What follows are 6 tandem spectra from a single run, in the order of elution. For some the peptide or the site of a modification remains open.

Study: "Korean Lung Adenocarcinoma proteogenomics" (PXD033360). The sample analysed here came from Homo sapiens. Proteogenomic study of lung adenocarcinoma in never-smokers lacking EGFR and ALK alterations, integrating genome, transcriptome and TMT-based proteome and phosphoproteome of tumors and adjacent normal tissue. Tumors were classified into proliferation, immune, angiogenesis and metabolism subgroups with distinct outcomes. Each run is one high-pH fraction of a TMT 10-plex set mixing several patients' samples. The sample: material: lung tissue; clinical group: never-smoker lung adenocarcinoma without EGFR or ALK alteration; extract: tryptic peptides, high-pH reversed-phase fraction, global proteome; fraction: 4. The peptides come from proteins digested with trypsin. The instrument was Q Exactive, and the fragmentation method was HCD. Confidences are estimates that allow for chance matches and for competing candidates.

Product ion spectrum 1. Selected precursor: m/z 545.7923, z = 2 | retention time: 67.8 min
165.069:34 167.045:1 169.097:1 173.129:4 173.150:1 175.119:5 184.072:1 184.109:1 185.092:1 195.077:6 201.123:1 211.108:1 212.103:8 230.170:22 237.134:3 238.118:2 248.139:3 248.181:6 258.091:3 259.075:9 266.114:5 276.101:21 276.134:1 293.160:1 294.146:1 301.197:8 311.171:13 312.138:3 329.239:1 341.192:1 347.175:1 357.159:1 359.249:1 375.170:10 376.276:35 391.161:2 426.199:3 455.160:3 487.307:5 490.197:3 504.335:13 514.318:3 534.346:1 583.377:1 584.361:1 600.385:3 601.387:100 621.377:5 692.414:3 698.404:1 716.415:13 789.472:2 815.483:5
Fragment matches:
- y(1) +K(+229.16), 376.28
- y(2) +Q, 504.34
- y(3) +P, 601.39
- y(4) +D, 716.42
- y(5) +V, 815.48
- b(2) +M(+15.99)Q, 276.10
- b(3) +V, 375.17
- b(4) +D, 490.20
- y(1)-17, 359.25
- y(2)-17, 487.31
- y(3)-18, 583.38
- y(3)-17, 584.36
- y(4)-18, 698.40
- b(2)-64, 212.10
- b(2)-18, 258.09
- b(2)-17, 259.08
- b(3)-64, 311.17
- b(3)-18, 357.16
- b(4)-64, 426.20
- a(3), 347.18
- intact tag, 230.17
Sequence: M(+15.99)QVDPQK(+229.16) [99%]
Modified residues: oxidation on M1 and a TMT 6/10/11-plex tag on K7
Chemical formula: C43[13C]4H80N11[15N]O15S
Theoretical neutral mass: 1089.5691 Da
Precursor mass error: +0.8 ppm
Matched intensity: 70%
Cleavages seen: 5 of 6
Order not shown by the fragments: M1-Q2

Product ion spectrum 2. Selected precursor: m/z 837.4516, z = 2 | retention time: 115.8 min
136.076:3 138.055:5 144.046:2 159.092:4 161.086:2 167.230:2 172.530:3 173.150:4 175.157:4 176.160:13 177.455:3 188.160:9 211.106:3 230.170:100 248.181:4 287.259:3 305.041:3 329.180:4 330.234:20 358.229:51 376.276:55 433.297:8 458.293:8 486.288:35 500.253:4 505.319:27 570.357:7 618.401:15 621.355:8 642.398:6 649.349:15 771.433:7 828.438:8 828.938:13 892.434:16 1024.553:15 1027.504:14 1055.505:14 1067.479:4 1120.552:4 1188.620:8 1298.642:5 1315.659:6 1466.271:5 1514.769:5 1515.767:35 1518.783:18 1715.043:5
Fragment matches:
- y(1) +K(+229.16), 376.28
- y(2) +E, 505.32
- y(3) +I, 618.40
- y(7), 1024.55
- y(9) +QY, 1315.66
- b(1) +(+229.16)-Q, 358.23
- b(2) +Q, 486.29
- b(3) +Y, 649.35
- b(6) +GEG, 892.43
- b(7) +Y, 1055.51
- y(9)-17, 1298.64
- a(1), 330.23
- a(2), 458.29
- a(3), 621.36
- a(7), 1027.50
- prec-17^2, 828.44
- Y immonium, 136.08
- intact tag, 230.17
- prec-17^2 13C, 828.94
Sequence: (+229.16)-QQYGEGYIEK(+229.16) isolated at M+1 [99%]
Modified residues: a TMT 6/10/11-plex tag on the N-terminus and a TMT 6/10/11-plex tag on K10
Chemical formula: C70[13C]8H119N15[15N]2O23
Theoretical neutral mass: 1671.8874 Da
Matched intensity: 70%
Cleavages seen: 7 of 9
Order not shown by the fragments: G4-G6

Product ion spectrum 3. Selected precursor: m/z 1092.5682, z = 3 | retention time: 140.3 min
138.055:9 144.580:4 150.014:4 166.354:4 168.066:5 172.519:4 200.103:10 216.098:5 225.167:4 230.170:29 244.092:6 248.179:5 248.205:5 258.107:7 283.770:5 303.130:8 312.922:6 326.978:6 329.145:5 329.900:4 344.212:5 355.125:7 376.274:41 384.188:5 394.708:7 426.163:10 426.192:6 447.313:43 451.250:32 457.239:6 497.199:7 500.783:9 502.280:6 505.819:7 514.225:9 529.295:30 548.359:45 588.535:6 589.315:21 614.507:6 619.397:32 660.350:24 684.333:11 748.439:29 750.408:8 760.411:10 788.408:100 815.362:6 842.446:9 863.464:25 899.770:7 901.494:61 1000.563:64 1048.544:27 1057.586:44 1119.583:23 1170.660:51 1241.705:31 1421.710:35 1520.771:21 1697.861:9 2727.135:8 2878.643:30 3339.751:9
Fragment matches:
- y(1) +K(+229.16), 376.27
- y(2) +A, 447.31
- y(3) +T, 548.36
- y(4) +A, 619.40
- y(5) +E, 748.44
- y(6) +D, 863.46
- y(8) +GQ, 1048.54
- y(9) +A, 1119.58
- y(12) +SNT, 1421.71
- y(13) +V, 1520.77
- b(1) +(+229.16)-N, 344.21
- b(3) +TG, 502.28
- b(4) +S, 589.32
- b(5) +A, 660.35
- b(6) +Q, 788.41
- b(7) +L, 901.49
- b(8) +V, 1000.56
- b(9) +G, 1057.59
- b(10) +L, 1170.66
- b(11) +A, 1241.71
- a(6), 760.41
- int. AQ, 200.10
- int. NT, 216.10
- int. EN, 244.09
- int. QE, 258.11
- int. SNT, 303.13
- int. AQE, 329.15
- intact tag, 230.17
Sequence: (+229.16)-NTGSAQLVGLAQENAAVSNTAGQDEATAK(+229.16) isolated at M+1 [98%]
Modified residues: a TMT 6/10/11-plex tag on the N-terminus and a TMT 6/10/11-plex tag on K29
Chemical formula: C130[13C]8H230N38[15N]2O51
Theoretical neutral mass: 3273.6843 Da
Matched intensity: 72%
Cleavages seen: 20 of 28
Order not shown by the fragments: T2-G3, Q12-A16, S18-T20, G22-Q23

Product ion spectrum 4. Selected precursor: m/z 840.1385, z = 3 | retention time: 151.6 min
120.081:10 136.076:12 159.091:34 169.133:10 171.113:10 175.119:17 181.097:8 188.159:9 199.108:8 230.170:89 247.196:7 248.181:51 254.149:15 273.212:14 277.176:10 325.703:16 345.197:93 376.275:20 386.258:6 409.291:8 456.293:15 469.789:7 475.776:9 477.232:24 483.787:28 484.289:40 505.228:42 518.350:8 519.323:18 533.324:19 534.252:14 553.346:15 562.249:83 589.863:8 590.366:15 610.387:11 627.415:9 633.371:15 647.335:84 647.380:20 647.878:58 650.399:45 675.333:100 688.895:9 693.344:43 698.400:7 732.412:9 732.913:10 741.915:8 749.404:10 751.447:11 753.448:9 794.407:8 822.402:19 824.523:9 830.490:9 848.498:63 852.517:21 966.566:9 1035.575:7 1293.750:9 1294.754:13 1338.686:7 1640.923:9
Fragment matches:
- y(1) +R, 175.12
- y(4) +PAL, 456.29
- y(5) +P, 553.35
- y(5)^2, 277.18
- y(6) +P, 650.40
- y(6)^2, 325.70
- y(7) +T, 751.45
- y(8) +P, 848.50
- b(3) +(+229.16)-RQL, 627.42
- b(6) +PQN, 966.57
- b(6)^2, 483.79
- b(7)^2 +V, 533.32
- b(8)^2 +L, 589.86
- b(9) +D, 1293.75
- b(9)^2, 647.38
- y(6)-17, 633.37
- y(8)-18, 830.49
- b(3)-17, 610.39
- b(10)-18^2, 688.90
- b(11)-18^2, 732.41
- W immonium, 159.09
- intact tag, 230.17
- b(6)^2 13C, 484.29
- b(8)^2 13C, 590.37
- b(9)^2 13C, 647.88
- b(11)-18^2 13C, 732.91
- b(9) 13C, 1294.75
Sequence: (+229.16)-RQLPQNVLDTSWPTPPPALR isolated at M+3 [99%]
Modified residues: a TMT 6/10/11-plex tag on the N-terminus
Chemical formula: C111[13C]4H184N31[15N]O31
Theoretical neutral mass: 2514.3910 Da
Matched intensity: 42%
Cleavages seen: 11 of 19
Order not shown by the fragments: R1-L3, P4-N6, T10-W12, P17-L19

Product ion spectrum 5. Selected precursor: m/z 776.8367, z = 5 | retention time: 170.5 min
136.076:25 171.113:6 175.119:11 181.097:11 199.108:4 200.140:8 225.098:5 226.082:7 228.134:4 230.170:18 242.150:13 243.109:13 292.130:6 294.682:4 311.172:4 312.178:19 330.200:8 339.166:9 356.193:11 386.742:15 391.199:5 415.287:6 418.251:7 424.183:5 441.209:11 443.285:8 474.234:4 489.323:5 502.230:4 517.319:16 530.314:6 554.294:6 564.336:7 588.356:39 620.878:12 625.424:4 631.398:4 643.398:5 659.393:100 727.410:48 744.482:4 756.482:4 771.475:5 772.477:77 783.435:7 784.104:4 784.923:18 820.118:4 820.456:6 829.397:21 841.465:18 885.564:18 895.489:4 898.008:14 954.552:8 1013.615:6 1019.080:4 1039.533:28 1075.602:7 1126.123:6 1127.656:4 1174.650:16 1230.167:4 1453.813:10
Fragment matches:
- y(1) +R, 175.12
- y(2) +H, 312.18
- y(6), 829.40
- y(8) +PL, 1039.53
- y(10) +GK(+229.16), 1453.81
- y(10)^2, 727.41
- y(11)^2 +D, 784.92
- y(12)^2 +L, 841.47
- y(13)^2 +L, 898.01
- y(14)^2 +L, 954.55
- y(17)^2 +GGQ, 1075.60
- y(18)^2 +T, 1126.12
- y(19)^2 +P, 1174.65
- y(19)^3, 783.44
- b(2) +(+229.16)-ST, 418.25
- b(3) +V, 517.32
- b(4) +A, 588.36
- b(5) +A, 659.39
- b(6) +L, 772.48
- b(7) +L, 885.56
- b(8) +Q, 1013.62
- b(9) +N, 1127.66
- y(20)-17^2, 1230.17
- a(3), 489.32
- a(5), 631.40
- a(6), 744.48
- int. VA, 171.11
- int. PT-18, 181.10
- int. PT, 199.11
- int. NL-28, 200.14
- int. NL, 228.13
- int. LQ, 242.15
- int. QN, 243.11
- int. YQ, 292.13
- int. LQN, 356.19
- int. NLY, 391.20
- int. GK(+229.16), 415.29
- int. PTGGQ, 441.21
- int. DGK(+229.16), 530.31
- int. PTGGQL, 554.29
- int. GK(+229.16)PL, 625.42
- int. LDGK(+229.16), 643.40
- Y immonium, 136.08
- intact tag, 230.17
Sequence: (+229.16)-STVAALLQNLYQPTGGQLLLDGK(+229.16)PLPQYEHR isolated at M+1 [98%]
Modified residues: a TMT 6/10/11-plex tag on the N-terminus and a TMT 6/10/11-plex tag on K23
Chemical formula: C170[13C]8H286N44[15N]2O50
Theoretical neutral mass: 3878.1460 Da
Matched intensity: 85%
Cleavages seen: 20 of 30
Order not shown by the fragments: S1-T2, L10-Q12, G15-Q17, G22-K23, P24-L25, P26-E29

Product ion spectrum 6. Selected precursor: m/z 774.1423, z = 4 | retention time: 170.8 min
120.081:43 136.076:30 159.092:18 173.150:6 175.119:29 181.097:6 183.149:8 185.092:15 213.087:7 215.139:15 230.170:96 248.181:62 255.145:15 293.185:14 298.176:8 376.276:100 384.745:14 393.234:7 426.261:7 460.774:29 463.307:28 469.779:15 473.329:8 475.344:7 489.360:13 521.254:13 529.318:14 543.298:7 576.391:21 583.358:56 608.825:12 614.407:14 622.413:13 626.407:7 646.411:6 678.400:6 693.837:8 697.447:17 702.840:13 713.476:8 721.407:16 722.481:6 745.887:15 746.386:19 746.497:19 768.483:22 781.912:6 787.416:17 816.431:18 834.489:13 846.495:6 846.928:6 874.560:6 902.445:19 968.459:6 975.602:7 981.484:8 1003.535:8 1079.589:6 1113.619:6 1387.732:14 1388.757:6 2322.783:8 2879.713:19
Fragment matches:
- y(1) +R, 175.12
- y(5), 583.36
- b(4), 646.41
- b(6) +AE, 846.50
- b(11)^2, 745.89
- y(2)-17, 255.15
- F immonium, 120.08
- intact tag, 230.17
- b(11)^2 13C, 746.39
Sequence: (+229.16)-VGLFAEMTHFQAEEDGGSGMALPTLPR isolated at M+3 [55%]